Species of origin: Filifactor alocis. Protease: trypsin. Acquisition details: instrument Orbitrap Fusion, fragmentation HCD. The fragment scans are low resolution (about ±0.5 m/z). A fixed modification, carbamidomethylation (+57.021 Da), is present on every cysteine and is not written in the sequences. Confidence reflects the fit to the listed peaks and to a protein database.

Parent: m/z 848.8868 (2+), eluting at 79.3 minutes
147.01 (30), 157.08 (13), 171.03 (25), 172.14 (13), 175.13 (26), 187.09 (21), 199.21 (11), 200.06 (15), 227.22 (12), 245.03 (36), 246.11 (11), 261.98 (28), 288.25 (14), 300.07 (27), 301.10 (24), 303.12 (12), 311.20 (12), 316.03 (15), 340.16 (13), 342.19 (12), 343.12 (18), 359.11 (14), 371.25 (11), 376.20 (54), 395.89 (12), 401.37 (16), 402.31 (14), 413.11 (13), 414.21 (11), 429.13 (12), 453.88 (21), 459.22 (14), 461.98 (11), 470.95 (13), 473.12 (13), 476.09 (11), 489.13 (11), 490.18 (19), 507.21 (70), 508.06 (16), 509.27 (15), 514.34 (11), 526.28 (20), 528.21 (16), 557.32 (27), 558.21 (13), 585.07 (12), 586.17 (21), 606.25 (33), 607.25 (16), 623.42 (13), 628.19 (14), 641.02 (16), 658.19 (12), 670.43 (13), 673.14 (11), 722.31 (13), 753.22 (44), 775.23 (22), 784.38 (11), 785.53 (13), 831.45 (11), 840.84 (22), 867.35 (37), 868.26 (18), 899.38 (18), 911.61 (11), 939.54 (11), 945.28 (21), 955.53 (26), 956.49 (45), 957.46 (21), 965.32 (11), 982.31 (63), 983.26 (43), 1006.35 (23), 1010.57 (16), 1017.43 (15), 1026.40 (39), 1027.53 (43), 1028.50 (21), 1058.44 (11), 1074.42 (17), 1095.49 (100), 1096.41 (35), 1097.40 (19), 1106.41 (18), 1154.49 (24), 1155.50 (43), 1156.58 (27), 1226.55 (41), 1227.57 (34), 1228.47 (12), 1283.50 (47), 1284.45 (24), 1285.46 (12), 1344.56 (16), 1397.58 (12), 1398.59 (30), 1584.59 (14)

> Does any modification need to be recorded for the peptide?
Modifications to report: none.

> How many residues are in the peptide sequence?
15 residues in total.

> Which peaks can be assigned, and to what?
y1 = 147.01 | b2 = 171.03 | y2-NH3 = 245.03 | y2 = 261.98 | b3 = 300.07 | y3-NH3 = 359.11 | y3 = 376.20 | y4-H2O = 489.13 | y4-NH3 = 490.18 | y4 = 507.21 | y4 M+1 = 508.06 | y5 = 606.25 | y5 M+1 = 607.25 | y6 = 753.22 | y7 = 867.35 | y7 M+1 = 868.26 | y8-NH3 = 965.32 | y8 = 982.31 | y8 M+1 = 983.26 | b10-NH3 = 1074.42 | y9 = 1095.49 | y9 M+1 = 1096.41 | y10 = 1226.55 | y10 M+1 = 1227.57 | y11 = 1283.50 | y11 M+1 = 1284.45 | y12 = 1397.58

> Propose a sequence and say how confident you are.
IGENGMLDNFVMNDK
Posterior probability: 0.99

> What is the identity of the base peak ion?
That's y9 at m/z 1095.49, in other words the last 9 residues (LDNFVMNDK), charge 1+.

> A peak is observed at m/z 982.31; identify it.
For m/z 982.31, the assignment is y8: the last 8 residues (DNFVMNDK), charge 1+.